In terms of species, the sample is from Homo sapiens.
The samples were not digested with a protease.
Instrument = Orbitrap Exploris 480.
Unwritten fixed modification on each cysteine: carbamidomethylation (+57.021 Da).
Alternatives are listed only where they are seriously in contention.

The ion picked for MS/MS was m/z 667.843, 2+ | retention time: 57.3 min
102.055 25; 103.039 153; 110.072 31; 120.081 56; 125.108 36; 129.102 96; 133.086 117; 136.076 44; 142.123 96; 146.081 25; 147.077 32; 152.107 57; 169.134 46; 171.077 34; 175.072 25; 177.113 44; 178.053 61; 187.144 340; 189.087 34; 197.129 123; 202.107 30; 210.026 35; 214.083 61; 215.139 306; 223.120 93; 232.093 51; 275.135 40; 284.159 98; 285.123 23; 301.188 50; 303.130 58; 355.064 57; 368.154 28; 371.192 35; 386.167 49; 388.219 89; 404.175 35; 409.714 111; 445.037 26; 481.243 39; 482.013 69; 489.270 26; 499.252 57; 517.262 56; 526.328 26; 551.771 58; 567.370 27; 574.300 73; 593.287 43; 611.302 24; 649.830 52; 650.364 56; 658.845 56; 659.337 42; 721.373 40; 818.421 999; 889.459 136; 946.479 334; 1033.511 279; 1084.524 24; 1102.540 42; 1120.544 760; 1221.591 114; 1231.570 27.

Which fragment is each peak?
y3 301.188, y4 388.219, y5 574.300, y6 721.373, y7 818.421, y7(2+) 409.714, y8 889.459, y9 946.479, y10 1033.511, y11 1120.544, y12 1221.591, y12(2+) 611.302, b2 215.139, b6 517.262, y1-H2O 129.102, y11-H2O 1102.540, y11-H2O(2+) 551.771, b2-H2O 197.129, b3-H2O 284.159, b4-H2O 371.192, b6-H2O 499.252, a2 187.144, a6 489.270, int(SS-CO) 147.077, int(TS-H2O) 171.077, int(SS) 175.072, int(TS) 189.087, int(SSG-H2O) 214.083, int(SSG) 232.093, int(SSGA) 303.130, F immonium 120.081

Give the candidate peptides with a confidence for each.
LTSSGAPFWSGPK
Chance of being right: 99%

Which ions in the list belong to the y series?
y3, y4, y5, y6, y7, y8, y9, y10, y11 and y12.

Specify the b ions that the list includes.
b2 and b6.